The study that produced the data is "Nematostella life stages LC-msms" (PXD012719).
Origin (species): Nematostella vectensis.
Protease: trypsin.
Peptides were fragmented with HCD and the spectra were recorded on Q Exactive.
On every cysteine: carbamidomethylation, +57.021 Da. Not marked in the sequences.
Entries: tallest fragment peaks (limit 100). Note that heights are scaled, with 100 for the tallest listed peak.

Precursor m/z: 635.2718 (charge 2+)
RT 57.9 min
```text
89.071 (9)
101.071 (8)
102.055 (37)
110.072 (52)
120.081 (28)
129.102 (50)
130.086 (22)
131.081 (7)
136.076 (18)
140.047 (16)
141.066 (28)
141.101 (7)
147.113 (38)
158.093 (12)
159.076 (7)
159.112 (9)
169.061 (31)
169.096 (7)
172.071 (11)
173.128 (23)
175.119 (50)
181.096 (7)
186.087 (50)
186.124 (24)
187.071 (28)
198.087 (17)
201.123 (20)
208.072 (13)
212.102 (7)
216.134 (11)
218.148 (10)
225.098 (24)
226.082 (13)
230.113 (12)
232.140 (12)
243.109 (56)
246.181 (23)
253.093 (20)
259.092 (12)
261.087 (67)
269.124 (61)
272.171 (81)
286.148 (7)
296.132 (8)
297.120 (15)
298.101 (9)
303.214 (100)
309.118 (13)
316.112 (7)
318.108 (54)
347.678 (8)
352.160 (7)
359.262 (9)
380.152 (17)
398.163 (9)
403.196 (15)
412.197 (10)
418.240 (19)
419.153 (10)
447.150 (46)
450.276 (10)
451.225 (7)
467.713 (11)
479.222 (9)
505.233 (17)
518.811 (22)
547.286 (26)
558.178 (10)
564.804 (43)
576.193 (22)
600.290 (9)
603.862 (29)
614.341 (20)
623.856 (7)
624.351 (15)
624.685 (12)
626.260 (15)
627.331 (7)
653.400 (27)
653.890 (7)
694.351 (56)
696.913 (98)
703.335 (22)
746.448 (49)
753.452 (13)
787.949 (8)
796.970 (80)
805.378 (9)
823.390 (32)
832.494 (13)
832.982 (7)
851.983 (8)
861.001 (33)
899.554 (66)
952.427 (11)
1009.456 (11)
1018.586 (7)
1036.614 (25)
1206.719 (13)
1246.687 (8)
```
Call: YN(-17.03)GEEFEDKR (confidence 0.70)
Neutral mass: 1268.529 Da
Peak labels: imm(E) at 102.055, imm(F) at 120.081, imm(Y) at 136.076, y1-NH3 at 158.093, y1 at 175.119, b2 at 261.087, int(GEE-H2O) at 298.101, y2 at 303.214, int(GEE) at 316.112, b3 at 318.108, y5++ at 347.678, y6-H2O++ at 403.196, y6++ at 412.197, y3 at 418.240, a4 at 419.153, b4 at 447.150, y7-H2O++ at 467.713, y8++ at 505.233, y4 at 547.286, b5-H2O at 558.178, b5 at 576.193, parent-H2O++ at 626.260, y5 at 694.351, y6-H2O at 805.378, y6 at 823.390, y7 at 952.427, y8 at 1009.456